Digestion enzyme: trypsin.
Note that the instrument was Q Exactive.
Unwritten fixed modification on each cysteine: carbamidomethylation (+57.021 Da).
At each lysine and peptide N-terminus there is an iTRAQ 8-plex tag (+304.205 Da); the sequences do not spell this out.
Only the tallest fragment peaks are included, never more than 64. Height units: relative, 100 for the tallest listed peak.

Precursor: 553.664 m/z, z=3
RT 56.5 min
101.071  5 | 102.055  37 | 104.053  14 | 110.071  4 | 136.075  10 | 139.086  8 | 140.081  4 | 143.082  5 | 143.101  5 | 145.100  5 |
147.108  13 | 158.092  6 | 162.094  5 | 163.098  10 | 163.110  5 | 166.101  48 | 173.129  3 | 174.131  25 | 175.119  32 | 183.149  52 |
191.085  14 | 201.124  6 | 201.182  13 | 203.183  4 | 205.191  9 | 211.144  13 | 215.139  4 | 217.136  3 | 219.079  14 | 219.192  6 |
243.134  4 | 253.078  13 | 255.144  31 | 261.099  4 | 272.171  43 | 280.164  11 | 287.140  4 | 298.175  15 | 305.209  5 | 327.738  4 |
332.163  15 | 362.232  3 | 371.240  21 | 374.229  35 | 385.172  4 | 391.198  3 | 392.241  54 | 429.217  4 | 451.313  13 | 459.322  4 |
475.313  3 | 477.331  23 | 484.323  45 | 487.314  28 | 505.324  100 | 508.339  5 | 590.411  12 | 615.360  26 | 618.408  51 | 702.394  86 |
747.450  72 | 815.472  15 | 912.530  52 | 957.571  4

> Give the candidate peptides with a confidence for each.
SLIEPISMIVPR
Confidence in the match: near certain, 99%
Other possibilities: none found

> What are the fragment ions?
| m/z | ion |
|---|---|
| 102.055 | imm E |
| 104.053 | imm M |
| 158.092 | y1-17 |
| 173.129 | int(IS-28) |
| 175.119 | y1 |
| 183.149 | int(PI-28) |
| 191.085 | int(SM-28) |
| 201.124 | int(IS) |
| 211.144 | int(PI) |
| 215.139 | int(IE-28) |
| 219.079 | int(SM) |
| 243.134 | int(IE) |
| 255.144 | y2-17 |
| 272.171 | y2 |
| 280.164 | int(PIS-18) |
| 298.175 | int(PIS) |
| 305.209 | tag ion |
| 332.163 | int(ISM) |
| 371.240 | y3 |
| 392.241 | b1 |
| 429.217 | int(PISM) |
| 477.331 | a2 |
| 484.323 | y4 |
| 487.314 | b2-18 |
| 505.324 | b2 |
| 590.411 | a3 |
| 615.360 | y5 |
| 618.408 | b3 |
| 702.394 | y6 |
| 747.450 | b4 |
| 815.472 | y7 |
| 912.530 | y8 |
| 957.571 | b6 |

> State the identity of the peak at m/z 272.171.
The peak at m/z 272.171 belongs to y2, i.e. the last 2 residues (PR), charge 1+.

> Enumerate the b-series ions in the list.
b1, b2, b3, b4 and b6.

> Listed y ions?
y1, y2, y3, y4, y5, y6, y7 and y8.

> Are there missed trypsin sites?
No, none.